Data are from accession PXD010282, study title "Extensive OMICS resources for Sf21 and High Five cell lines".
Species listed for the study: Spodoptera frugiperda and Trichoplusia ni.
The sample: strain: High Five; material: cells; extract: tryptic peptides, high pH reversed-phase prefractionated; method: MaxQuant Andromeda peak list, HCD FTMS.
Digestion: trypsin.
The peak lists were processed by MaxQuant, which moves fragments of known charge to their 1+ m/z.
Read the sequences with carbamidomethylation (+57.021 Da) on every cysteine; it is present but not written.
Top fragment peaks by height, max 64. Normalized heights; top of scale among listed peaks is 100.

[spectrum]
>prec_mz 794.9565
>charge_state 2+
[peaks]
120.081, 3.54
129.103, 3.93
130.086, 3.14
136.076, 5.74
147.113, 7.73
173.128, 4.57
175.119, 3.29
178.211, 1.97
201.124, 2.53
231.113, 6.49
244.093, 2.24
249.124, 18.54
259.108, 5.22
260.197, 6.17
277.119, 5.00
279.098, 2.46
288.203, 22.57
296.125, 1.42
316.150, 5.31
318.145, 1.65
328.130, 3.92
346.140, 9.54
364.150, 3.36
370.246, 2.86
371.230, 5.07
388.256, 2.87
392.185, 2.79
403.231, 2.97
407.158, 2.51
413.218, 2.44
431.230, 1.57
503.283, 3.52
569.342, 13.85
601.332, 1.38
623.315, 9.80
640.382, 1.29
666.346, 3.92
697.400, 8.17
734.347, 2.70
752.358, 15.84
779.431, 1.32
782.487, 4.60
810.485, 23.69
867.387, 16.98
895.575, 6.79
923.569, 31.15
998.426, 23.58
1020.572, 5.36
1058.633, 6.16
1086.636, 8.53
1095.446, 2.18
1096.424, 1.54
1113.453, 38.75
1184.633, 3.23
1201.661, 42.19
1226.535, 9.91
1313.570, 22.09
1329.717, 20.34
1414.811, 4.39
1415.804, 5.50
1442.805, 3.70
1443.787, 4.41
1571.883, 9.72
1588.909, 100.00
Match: RILADAGLLYDQLK
Conf.: weak
Lower-ranked matches: RLLADAGLLYDQLK (weak)
Ion assignments (top candidate):
* 1588.909 = precursor
* 1201.661 = b11
* 923.569 = b9
* 810.485 = b8
* 1329.717 = b12
* 569.342 = b5
* 1086.636 = b10
* 697.400 = b7
* 147.113 = y1
* 895.575 = a9
* 260.197 = y2
* 1058.633 = a10
* 136.076 = imm. Y
* 1415.804 = a13 isotope
* 1020.572 = y9
* 371.230 = y3-NH3
* 782.487 = a8
* 1414.811 = a13
* 129.103 = y1-H2O
* 666.346 = y5
* 1442.805 = b13
* 503.283 = y4
* 1184.633 = b11-NH3
* 130.086 = y1-NH3
* 388.256 = y3
* 370.246 = y3-H2O
* 392.185 = LYD internal
* 407.158 = YDQ internal
* 244.093 = DAG internal
* 601.332 = b11^2+
* 779.431 = y6
* 640.382 = b6